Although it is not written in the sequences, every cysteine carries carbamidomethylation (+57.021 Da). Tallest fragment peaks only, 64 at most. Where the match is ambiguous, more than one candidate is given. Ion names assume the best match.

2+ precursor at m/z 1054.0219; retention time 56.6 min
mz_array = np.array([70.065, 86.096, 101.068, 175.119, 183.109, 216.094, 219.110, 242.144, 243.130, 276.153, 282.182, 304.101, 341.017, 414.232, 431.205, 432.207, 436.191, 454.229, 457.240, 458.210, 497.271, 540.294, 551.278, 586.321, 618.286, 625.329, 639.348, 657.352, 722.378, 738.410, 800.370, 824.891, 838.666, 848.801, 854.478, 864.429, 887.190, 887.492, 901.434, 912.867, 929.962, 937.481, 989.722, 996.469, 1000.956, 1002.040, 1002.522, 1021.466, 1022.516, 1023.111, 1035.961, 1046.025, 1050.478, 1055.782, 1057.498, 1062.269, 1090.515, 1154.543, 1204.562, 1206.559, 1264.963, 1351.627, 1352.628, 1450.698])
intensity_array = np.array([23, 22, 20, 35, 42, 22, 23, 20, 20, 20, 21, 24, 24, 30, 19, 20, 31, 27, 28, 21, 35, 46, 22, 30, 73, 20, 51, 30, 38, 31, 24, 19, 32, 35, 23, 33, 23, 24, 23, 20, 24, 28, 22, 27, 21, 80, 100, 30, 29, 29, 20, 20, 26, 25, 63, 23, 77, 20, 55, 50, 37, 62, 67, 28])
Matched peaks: 175.119 y1 +R; 618.286 y6; 864.429 y8 +FV; 1090.515 y10 +PE; 1204.562 y11 +N; 1351.627 y12 +F; 1450.698 y13 +V; 414.232 b4; 586.321 b6 +TA; 657.352 b7 +A; 282.182 b3-H2O; 497.271 b5-H2O; 639.348 b7-H2O; 738.410 b8-H2O; 70.065 imm P; 86.096 imm L/I; 1352.628 y12 13C
What it could be: {"VSINTAAVFNPEFVGEAADR": "90%"}
Formula: C93H143N25O31
Calculated mass: 2106.0382 Da
Precursor mass error: -4.2 ppm
Intensity explained: 34%
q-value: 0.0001
Measured neutral mass: 2106.029 Da

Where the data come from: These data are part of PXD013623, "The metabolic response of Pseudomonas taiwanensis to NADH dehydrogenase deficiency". organism=Pseudomonas taiwanensis. Conditions of this sample: strain: VLB120; material: cells. Digestion protease: trypsin. Spectra were acquired on 6550 iFunnel Q-TOF LC/MS.